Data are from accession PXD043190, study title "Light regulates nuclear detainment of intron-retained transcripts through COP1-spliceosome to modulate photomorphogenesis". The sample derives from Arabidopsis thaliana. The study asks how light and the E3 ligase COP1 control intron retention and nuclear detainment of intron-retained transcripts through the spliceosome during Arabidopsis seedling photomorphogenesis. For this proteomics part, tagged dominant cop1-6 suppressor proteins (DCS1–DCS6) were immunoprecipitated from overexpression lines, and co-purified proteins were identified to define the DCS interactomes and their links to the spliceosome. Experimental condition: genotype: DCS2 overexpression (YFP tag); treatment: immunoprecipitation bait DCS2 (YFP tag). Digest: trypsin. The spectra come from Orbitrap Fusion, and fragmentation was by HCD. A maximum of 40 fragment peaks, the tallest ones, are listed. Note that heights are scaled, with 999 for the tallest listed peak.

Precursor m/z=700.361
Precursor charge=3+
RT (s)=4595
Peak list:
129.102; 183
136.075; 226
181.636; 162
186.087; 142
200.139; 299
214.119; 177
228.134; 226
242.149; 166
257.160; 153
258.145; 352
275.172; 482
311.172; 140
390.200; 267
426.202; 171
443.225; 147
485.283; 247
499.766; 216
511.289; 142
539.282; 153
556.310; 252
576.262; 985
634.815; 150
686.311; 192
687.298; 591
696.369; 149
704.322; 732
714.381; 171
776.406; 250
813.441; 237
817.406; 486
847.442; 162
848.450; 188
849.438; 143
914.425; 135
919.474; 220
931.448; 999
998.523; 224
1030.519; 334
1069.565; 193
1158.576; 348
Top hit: AGISNLTGVQGAVNIQGEDQK
ID confidence: 0.99
Could also be: none
PTMs: none
Molecular formula: C87H147N27O33
Theoretical neutral mass: 2098.0655 Da
Bond coverage: 14 of 20
Observed mass: 2098.061 Da
Order taken from the database: A1-I3, S4-N5, T7-G8, G17-E18, Q20-K21
Identified fragments:
129.10  y1-H2O
186.09  int(QG)
200.14  int(NL-CO)
214.12  int(VN)
228.13  int(NL)
242.15  b3
257.16  y2-H2O
258.15  y2-NH3
275.17  y2
311.17  b4-H2O
390.20  y3
426.20  b5-NH3
443.23  b5
539.28  b6-NH3
556.31  b6
576.26  y5
634.82  y12-H2O++
686.31  y6-H2O
687.30  y6-NH3
696.37  b8-H2O
704.32  y6
714.38  b8
813.44  b9
817.41  y7
914.43  y8-NH3
931.45  y8
998.52  b11
1030.52  y9
1069.57  b12
1158.58  y11